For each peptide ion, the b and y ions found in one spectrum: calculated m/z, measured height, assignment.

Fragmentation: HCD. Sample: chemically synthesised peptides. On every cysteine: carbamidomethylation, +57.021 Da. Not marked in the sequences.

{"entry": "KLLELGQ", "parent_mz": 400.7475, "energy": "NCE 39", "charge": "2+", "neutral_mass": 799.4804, "mz": [654.419, 597.397, 484.313, 355.270, 317.182, 299.202, 242.186, 204.098, 147.076], "rel": [31, 62, 312, 234, 47, 31, 156, 625, 1000], "ion": ["b(6)", "b(5)", "b(4)", "b(3)", "y(3)", "b(5)++", "b(2)", "y(2)", "y(1)"]}

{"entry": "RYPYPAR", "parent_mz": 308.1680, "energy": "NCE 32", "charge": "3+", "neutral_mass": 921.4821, "mz": [580.288, 506.272, 417.224, 343.209, 320.172, 246.156, 175.119, 172.108], "rel": [20, 20, 10, 490, 1000, 140, 470, 40], "ion": ["b(4)", "y(4)", "b(3)", "y(3)", "b(2)", "y(2)", "y(1)", "y(3)++"]}

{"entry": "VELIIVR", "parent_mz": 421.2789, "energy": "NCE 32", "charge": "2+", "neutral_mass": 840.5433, "mz": [742.482, 613.440, 500.355, 387.271, 342.202, 274.187, 229.118, 175.119], "rel": [400, 1000, 400, 320, 60, 90, 460, 210], "ion": ["y(6)", "y(5)", "y(4)", "y(3)", "b(3)", "y(2)", "b(2)", "y(1)"]}

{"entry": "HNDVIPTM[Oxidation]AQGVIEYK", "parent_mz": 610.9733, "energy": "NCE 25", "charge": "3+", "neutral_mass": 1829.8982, "mz": [1279.610, 1252.624, 1155.571, 1054.524, 995.461, 924.424, 907.488, 836.451, 777.389, 708.393, 676.341, 651.371, 640.309, 626.816, 590.774, 579.289, 578.289, 562.264, 552.303, 527.766, 498.234, 466.204, 462.716, 454.248, 439.219, 418.729, 367.136, 338.674, 310.176, 252.109, 147.113], "rel": [10, 30, 30, 90, 80, 30, 250, 120, 70, 360, 20, 30, 10, 520, 70, 1000, 30, 40, 100, 40, 40, 210, 30, 20, 70, 20, 30, 20, 130, 40, 70], "ion": ["b(12)", "y(11)", "y(10)", "y(9)", "b(9)", "b(8)", "y(8)", "y(7)", "b(7)", "y(6)", "b(6)", "y(5)", "b(12)++", "y(11)++", "b(11)++", "b(5)", "y(10)++", "b(10)++", "y(4)", "y(9)++", "b(9)++", "b(4)", "b(8)++", "y(8)++", "y(3)", "y(7)++", "b(3)", "b(6)++", "y(2)", "b(2)", "y(1)"]}

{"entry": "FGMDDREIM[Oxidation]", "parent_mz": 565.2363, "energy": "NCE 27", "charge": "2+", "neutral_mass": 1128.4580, "mz": [982.397, 964.419, 925.375, 851.335, 794.335, 722.293, 679.308, 564.281, 491.702, 463.191, 451.165, 426.171, 336.138, 279.137, 205.097, 166.053], "rel": [1000, 570, 520, 250, 730, 30, 230, 90, 50, 140, 60, 30, 20, 100, 370, 770], "ion": ["y(8)", "b(8)", "y(7)", "b(7)", "y(6)", "b(6)", "y(5)", "y(4)", "y(8)++", "y(7)++", "b(4)", "b(7)++", "b(3)", "y(2)", "b(2)", "y(1)"]}

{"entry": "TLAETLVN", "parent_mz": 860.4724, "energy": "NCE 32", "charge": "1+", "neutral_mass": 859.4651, "mz": [728.419, 629.350, 516.266, 415.219, 286.176, 232.129, 215.139, 133.061], "rel": [180, 340, 510, 580, 500, 260, 1000, 90], "ion": ["b(7)", "b(6)", "b(5)", "b(4)", "b(3)", "y(2)", "b(2)", "y(1)"]}

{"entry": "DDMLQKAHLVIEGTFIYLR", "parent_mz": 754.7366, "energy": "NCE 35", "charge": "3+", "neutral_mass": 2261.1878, "mz": [1323.767, 1210.683, 1151.588, 1111.615, 1052.519, 1016.574, 998.531, 951.054, 939.435, 894.512, 869.488, 830.483, 812.466, 802.376, 730.917, 725.872, 711.419, 697.361, 632.840, 603.244, 576.298, 564.350, 556.311, 526.763, 475.186, 470.221, 451.266, 362.102, 288.203, 231.061, 175.119], "rel": [40, 200, 70, 490, 70, 40, 560, 50, 190, 60, 710, 70, 140, 150, 40, 30, 220, 50, 60, 60, 260, 170, 20, 660, 150, 1000, 180, 440, 90, 280, 460], "ion": ["y(11)", "y(10)", "b(10)", "y(9)", "b(9)", "y(17)++", "y(8)", "y(16)++", "b(8)", "y(15)++", "y(7)", "y(14)++", "y(6)", "b(7)", "y(12)++", "b(13)++", "y(5)", "b(12)++", "b(11)++", "b(5)", "b(10)++", "y(4)", "y(9)++", "b(9)++", "b(4)", "b(8)++", "y(3)", "b(3)", "y(2)", "b(2)", "y(1)"]}

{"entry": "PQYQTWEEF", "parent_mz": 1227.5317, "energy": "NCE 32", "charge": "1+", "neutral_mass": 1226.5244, "mz": [933.410, 804.367, 618.288, 517.241, 389.182, 226.119, 166.086], "rel": [40, 60, 130, 300, 550, 1000, 30], "ion": ["b(7)", "b(6)", "b(5)", "b(4)", "b(3)", "b(2)", "y(1)"]}

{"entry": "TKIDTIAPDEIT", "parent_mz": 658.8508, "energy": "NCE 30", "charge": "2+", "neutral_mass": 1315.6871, "mz": [1197.636, 1087.552, 1084.552, 955.509, 743.430, 672.393, 645.309, 574.272, 559.309, 542.780, 458.261, 343.234, 233.150, 230.150, 120.066], "rel": [120, 50, 1000, 120, 560, 280, 170, 280, 100, 80, 110, 60, 180, 120, 330], "ion": ["b(11)", "y(10)", "b(10)", "b(9)", "b(7)", "b(6)", "y(6)", "y(5)", "b(5)", "b(10)++", "b(4)", "b(3)", "y(2)", "b(2)", "y(1)"]}

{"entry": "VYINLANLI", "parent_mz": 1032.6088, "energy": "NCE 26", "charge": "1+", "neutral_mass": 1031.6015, "mz": [901.514, 788.430, 674.387, 603.350, 543.350, 490.266, 430.266, 376.223, 359.229, 263.139, 245.186], "rel": [1000, 440, 410, 390, 60, 470, 30, 100, 50, 160, 30], "ion": ["b(8)", "b(7)", "b(6)", "b(5)", "y(5)", "b(4)", "y(4)", "b(3)", "y(3)", "b(2)", "y(2)"]}

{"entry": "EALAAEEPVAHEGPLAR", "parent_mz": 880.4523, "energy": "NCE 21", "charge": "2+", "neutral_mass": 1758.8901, "mz": [1585.786, 1446.734, 1375.696, 1304.659, 1247.590, 1175.617, 1118.548, 1046.574, 981.489, 949.521, 910.452, 850.453, 815.931, 780.412, 779.416, 723.870, 714.330, 688.352, 652.833, 642.357, 588.312, 585.288, 523.791, 513.314, 456.293, 456.245, 385.208, 314.171, 201.087, 175.119], "rel": [60, 50, 200, 300, 160, 350, 120, 1000, 110, 30, 70, 190, 80, 290, 220, 320, 340, 240, 90, 140, 50, 200, 90, 210, 30, 90, 150, 130, 60, 80], "ion": ["b(16)", "y(14)", "y(13)", "y(12)", "b(12)", "y(11)", "b(11)", "y(10)", "b(10)", "y(9)", "b(9)", "y(8)", "y(16)++", "y(15)++", "y(7)", "y(14)++", "b(7)", "y(13)++", "y(12)++", "y(6)", "y(11)++", "b(6)", "y(10)++", "y(5)", "y(4)", "b(5)", "b(4)", "b(3)", "b(2)", "y(1)"]}

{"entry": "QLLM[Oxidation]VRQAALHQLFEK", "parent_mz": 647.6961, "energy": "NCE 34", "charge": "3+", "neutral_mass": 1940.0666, "mz": [1140.656, 1056.584, 1027.572, 985.547, 914.509, 907.011, 850.469, 801.425, 793.927, 720.410, 703.390, 670.875, 664.366, 639.361, 601.338, 536.308, 493.277, 457.758, 423.224, 401.216, 355.234, 276.155, 242.150, 147.113], "rel": [93, 56, 74, 204, 204, 93, 444, 537, 185, 204, 130, 93, 444, 611, 56, 444, 93, 56, 500, 463, 74, 426, 463, 1000], "ion": ["b(10)", "y(9)", "b(9)", "y(8)", "y(7)", "y(15)++", "y(14)++", "y(6)", "y(13)++", "y(12)++", "b(12)++", "y(11)++", "y(5)", "b(11)++", "b(5)", "y(4)", "y(8)++", "y(7)++", "y(3)", "y(6)++", "b(3)", "y(2)", "b(2)", "y(1)"]}